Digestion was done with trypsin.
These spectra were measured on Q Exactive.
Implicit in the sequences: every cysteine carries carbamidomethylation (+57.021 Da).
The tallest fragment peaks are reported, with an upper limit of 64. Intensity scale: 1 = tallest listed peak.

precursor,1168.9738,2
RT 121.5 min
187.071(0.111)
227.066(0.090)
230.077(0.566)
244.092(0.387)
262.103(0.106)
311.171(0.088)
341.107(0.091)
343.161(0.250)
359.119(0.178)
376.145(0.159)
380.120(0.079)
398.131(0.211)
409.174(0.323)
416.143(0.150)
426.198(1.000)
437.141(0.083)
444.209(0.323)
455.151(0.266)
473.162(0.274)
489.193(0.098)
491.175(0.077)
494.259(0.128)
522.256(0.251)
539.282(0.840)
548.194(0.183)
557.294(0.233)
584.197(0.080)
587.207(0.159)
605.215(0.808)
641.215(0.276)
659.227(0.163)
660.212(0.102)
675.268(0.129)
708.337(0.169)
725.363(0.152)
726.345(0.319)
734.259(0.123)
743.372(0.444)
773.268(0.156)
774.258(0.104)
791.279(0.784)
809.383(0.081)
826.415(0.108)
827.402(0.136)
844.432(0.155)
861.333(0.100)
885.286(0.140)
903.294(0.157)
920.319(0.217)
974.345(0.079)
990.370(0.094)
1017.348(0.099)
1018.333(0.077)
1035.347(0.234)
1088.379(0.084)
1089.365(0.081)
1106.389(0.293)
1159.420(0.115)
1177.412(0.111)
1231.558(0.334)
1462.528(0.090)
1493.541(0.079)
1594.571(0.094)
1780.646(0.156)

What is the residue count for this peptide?
23 residues.

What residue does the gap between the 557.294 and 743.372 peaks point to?
Delta = 186.078; match: tryptophan (W) (residue mass 186.079).

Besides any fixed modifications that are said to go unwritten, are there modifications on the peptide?
No modifications to list.

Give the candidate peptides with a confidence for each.
1. DNLTLWTSDNAADEGEGGDGGEN, very high

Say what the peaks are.
mz,ion
187.071,int. AD
230.077,b2
244.092,y2-H2O
262.103,y2
343.161,b3
359.119,y4-NH3
376.145,y4
426.198,b4-H2O
444.209,b4
473.162,y5-H2O
491.175,y5
539.282,b5-H2O
548.194,y6
557.294,b5
587.207,y7-H2O
605.215,y7
725.363,b6-H2O
726.345,b6-NH3
734.259,y8
743.372,b6
773.268,y9-H2O
774.258,y9-NH3
791.279,y9
826.415,b7-H2O
903.294,y10-NH3
920.319,y10
1017.348,y11-H2O
1035.347,y11
1088.379,y12-H2O
1089.365,y12-NH3
1106.389,y12
1159.420,y13-H2O
1177.412,y13
1231.558,b11
1594.571,y17
1780.646,y18

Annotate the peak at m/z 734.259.
The peak at m/z 734.259 belongs to y8, i.e. the last 8 residues (EGGDGGEN), charge 1+.

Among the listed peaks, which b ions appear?
b2, b3, b4, b5, b6 and b11.

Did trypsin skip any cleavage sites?
Missed cleavages: none.

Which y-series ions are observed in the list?
y2, y4, y5, y6, y7, y8, y9, y10, y11, y12, y13, y17 and y18.